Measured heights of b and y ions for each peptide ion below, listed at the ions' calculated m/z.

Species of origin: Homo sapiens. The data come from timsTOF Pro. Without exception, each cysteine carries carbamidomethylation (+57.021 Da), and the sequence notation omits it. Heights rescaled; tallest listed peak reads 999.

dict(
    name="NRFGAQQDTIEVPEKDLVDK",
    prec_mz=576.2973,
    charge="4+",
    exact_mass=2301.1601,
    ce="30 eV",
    m_z=[262.140,271.151,418.220,459.215,472.258,474.292,475.241,521.793,546.278,566.281,586.314,589.319,642.856,674.337,717.414,750.893,802.395,814.923,846.457,917.422,943.509,1042.578,1171.620],
    h=[518,357,294,366,807,277,999,343,870,45,366,455,366,861,294,433,254,343,183,210,749,98,223],
    ann=["y2","b2","b3","b8++","y8++","y4","b4","y9++","b5","b10++","y10++","y5","y11++","b6","y6","y13++","b7","y14++","y7","b8","y8","y9","y10"]
)

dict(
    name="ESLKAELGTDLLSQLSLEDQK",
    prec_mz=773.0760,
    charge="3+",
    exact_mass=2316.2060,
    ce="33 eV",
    m_z=[360.182,390.198,458.261,519.241,522.764,529.298,579.306,580.812,632.325,635.848,658.341,679.364,719.357,743.393,771.425,828.446,832.441,843.451,929.494,960.500,964.515,1044.521,1047.532,1157.605,1160.616,1270.689],
    h=[883,242,915,936,999,536,652,536,957,694,494,778,883,95,410,641,505,662,442,389,810,841,852,484,536,400],
    ann=["y6++","y3","b4","y4","b10++","b5","b11++","y10++","y5","b12++","b6","b13++","y6","b14++","b7","b8","y7","b16++","b9","y8","b18++","b10","y9","b11","y10","b12"]
)

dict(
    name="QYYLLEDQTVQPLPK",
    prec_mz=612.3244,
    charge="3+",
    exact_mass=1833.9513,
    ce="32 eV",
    m_z=[244.166,357.250,454.302,455.193,568.277,582.361,681.361,681.429,772.422,782.477,810.403,910.536,925.430,1025.563,1053.489],
    h=[589,392,541,999,351,678,333,375,226,701,446,280,446,333,244],
    ann=["y2","y3","y4","b3","b4","y5","b5","y6","y13++","y7","b6","y8","b7","y9","b8"]
)

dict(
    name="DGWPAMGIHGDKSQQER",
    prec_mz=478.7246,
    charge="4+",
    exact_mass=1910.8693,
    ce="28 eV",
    m_z=[388.206,432.220,527.225,542.760,560.279,627.813,647.311,693.333,775.406,890.433,947.454],
    h=[448,952,999,881,574,763,653,535,826,362,795],
    ann=["y6++","y3","b5","y9++","y4","y11++","y5","y12++","y6","y7","y8"]
)

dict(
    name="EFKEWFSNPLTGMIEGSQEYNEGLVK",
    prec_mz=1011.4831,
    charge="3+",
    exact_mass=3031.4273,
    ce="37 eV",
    m_z=[359.265,416.287,534.256,534.743,540.272,545.329,583.269,639.811,659.372,676.820,690.335,718.846,720.335,733.362,784.366,822.436,827.393,840.908,867.404,905.429,933.940,951.478,977.456,982.985,1041.485,1068.479,1079.537,1165.531,1166.569,1223.590,1352.633,1394.134,1465.717,1567.725],
    h=[468,394,594,885,348,354,628,502,131,331,360,474,365,999,628,263,120,834,131,377,291,371,280,354,291,320,274,405,297,382,514,440,240,108],
    ann=["y3","y4","b4","b8++","y9++","y5","b9++","b10++","y6","y12++","b11++","b12++","b5","y13++","b13++","y7","y15++","b14++","b6","b15++","b16++","y8","b17++","y18++","b18++","b8","y9","b9","y10","y11","y12","b24++","y13","b13"]
)

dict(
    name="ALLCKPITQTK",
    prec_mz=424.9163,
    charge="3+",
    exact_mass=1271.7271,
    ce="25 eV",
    m_z=[248.160,344.205,376.219,408.253,449.265,477.267,488.268,544.810,590.351,601.352,687.404,815.499],
    h=[384,589,359,525,135,717,743,788,468,397,999,288],
    ann=["y2","y6++","y3","y7++","b8++","y4","y8++","y9++","y5","y10++","y6","y7"]
)

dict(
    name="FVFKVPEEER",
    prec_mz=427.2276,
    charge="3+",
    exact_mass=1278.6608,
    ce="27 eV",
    m_z=[304.162,330.153,433.204,562.247,659.299,758.368,886.463,1033.531],
    h=[189,389,189,607,999,248,186,29],
    ann=["y2","y5++","y3","y4","y5","y6","y7","y8"]
)

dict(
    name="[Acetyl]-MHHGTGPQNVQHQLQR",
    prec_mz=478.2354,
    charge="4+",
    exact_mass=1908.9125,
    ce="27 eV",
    m_z=[303.178,311.117,332.137,341.193,380.663,416.262,444.693,448.176,501.714,505.198,511.778,544.320,551.248,575.807,606.245,624.334,663.267,681.379,760.320,809.438,888.378,908.506,1022.549],
    h=[637,538,55,648,555,434,587,500,999,346,467,489,494,521,384,428,340,571,324,434,187,203,368],
    ann=["y2","b2","b6++","y5++","b7++","y3","b8++","b3","b9++","b4","y8++","y4","b10++","y9++","b5","y10++","b6","y5","b7","y6","b8","y7","y8"]
)

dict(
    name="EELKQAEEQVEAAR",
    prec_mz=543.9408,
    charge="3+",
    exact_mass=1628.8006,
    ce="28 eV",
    m_z=[317.193,414.709,446.236,500.271,545.304,592.793,628.330,657.315,673.363,686.365,699.367,802.405,828.410,957.452,1085.511],
    h=[306,292,999,297,768,386,250,245,730,231,283,500,297,556,269],
    ann=["y3","b7++","y4","b4","y5","b10++","b5","b11++","y6","y12++","b6","y7","b7","b8","b9"]
)

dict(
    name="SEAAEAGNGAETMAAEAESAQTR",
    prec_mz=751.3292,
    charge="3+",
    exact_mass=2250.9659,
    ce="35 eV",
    m_z=[288.119,359.156,404.225,475.262,488.199,517.249,559.236,562.294,616.257,691.337,730.300,762.374,787.322,858.359,891.417,962.454,1033.491,1088.449,1164.531,1219.490,1361.564],
    h=[642,392,407,621,528,678,342,649,428,514,492,321,335,450,143,999,542,678,485,421,435],
    ann=["b3","b4","y3","y4","b5","y10++","b6","y5","b7","y6","b8","y7","b9","b10","y8","y9","y10","b12","y11","b13","b15"]
)

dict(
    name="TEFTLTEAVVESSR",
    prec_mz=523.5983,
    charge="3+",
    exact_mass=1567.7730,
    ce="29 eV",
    m_z=[231.098,289.151,338.685,349.183,378.166,478.226,479.214,577.294,592.298,596.314,676.362,693.345,747.400,822.388,876.442,893.425,977.490,1090.574],
    h=[395,228,277,249,80,591,72,999,260,95,302,120,139,131,103,74,342,129],
    ann=["b2","y5++","y6++","y3","b3","y4","b4","y5","b5","y11++","y6","b6","y7","b7","y8","b8","y9","y10"]
)